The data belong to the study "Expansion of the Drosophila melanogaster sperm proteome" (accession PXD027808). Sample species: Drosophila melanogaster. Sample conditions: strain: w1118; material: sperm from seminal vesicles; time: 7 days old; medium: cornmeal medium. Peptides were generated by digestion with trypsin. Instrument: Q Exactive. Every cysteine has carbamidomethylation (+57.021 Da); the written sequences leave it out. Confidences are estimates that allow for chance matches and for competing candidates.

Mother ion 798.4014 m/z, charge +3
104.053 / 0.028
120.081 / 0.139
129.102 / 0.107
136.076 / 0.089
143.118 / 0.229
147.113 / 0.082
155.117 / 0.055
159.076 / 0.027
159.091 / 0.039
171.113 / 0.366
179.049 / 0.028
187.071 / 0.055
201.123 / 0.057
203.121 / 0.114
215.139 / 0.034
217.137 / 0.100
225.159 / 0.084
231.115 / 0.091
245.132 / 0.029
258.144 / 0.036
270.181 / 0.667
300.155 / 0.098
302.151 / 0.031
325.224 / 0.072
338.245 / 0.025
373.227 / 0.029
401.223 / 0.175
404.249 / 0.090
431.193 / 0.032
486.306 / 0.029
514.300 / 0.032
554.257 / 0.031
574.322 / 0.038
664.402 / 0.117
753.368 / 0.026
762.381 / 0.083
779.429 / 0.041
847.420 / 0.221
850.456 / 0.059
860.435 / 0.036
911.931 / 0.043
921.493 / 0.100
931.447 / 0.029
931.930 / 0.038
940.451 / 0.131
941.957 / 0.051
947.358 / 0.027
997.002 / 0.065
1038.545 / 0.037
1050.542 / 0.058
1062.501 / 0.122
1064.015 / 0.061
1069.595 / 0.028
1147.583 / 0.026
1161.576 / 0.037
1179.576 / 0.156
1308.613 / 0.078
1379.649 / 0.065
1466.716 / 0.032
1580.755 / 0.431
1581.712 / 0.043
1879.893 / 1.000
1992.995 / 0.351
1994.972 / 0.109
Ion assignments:
mz,ion
147.11,y1
404.25,y3
664.40,y5
779.43,y6
850.46,y7
921.49,y8
1050.54,y9
1179.58,y10
1308.61,y11
1379.65,y12
1466.72,y13
1580.76,y15
847.42,y16++
911.93,y17++
1879.89,y18
940.45,y18++
1993.00,y19
997.00,y19++
1062.50,y20++
171.11,b2
270.18,b3
401.22,b4
514.30,b5
129.10,y1-H2O
258.14,y2-H2O
1161.58,y10-H2O
753.37,y14-H2O++
931.45,y18-H2O++
931.93,y18-NH3++
143.12,a2
373.23,a4
159.08,int(SA)
187.07,int(GE)
203.12,int(VM-CO)
217.14,int(MI-CO)
231.12,int(VM)
245.13,int(MI)
300.16,int(IGE)
302.15,int(MIG)
431.19,int(MIGE)
104.05,imm M
120.08,imm F
Call: GIVMIGEIGGSAEEEAADFLKEK (99%)
Modified residues: none
Precursor error: -0.3 ppm
Share of listed intensity explained: 84%
Bonds covered: 18 of 22
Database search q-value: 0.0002
Order taken from the database: G1-I2, F19-L20, K21-E22